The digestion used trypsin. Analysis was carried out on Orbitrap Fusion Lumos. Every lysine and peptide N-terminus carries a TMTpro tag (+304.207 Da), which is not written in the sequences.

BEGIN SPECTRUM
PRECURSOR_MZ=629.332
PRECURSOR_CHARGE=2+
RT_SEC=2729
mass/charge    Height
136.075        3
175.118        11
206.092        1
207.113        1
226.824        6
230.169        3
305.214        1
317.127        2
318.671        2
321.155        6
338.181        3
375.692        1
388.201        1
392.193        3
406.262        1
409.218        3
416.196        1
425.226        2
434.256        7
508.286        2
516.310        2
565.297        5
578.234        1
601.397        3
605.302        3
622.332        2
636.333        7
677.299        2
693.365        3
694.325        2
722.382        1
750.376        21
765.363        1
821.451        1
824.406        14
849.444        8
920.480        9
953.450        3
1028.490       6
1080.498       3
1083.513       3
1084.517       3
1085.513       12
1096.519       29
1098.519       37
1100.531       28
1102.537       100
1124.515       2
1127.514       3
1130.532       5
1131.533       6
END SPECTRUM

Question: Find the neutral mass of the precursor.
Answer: Take the m/z, subtract 1.00728, multiply what remains by 2, and you get 1256.649 Da.

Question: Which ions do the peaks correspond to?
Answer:
175.12	y(1) +R
338.18	y(2) +Y
409.22	y(3) +A
508.29	y(4) +V
622.33	y(5) +N
693.37	y(6) +A
824.41	y(7) +M
434.26	b(1) +E
565.30	b(2) +M
636.33	b(3) +A
750.38	b(4) +N
849.44	b(5) +V
920.48	b(6) +A
321.16	y(2)-NH3
392.19	y(3)-NH3
605.30	y(5)-NH3
406.26	a(1)
722.38	a(4)
821.45	a(5)
317.13	int MAN
416.20	int MANV
136.08	Y immonium
305.21	intact tag

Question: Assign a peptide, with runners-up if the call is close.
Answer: {"EMANVAYR": 0.99}

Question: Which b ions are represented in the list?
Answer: b1, b2, b3, b4, b5 and b6.

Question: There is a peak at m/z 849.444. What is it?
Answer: At m/z 849.444: b(5), corresponding to the first 5 residues (EMANV), charge 1+.

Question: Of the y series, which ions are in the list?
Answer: y1, y2, y3, y4, y5, y6 and y7.

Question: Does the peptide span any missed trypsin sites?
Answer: No site was missed.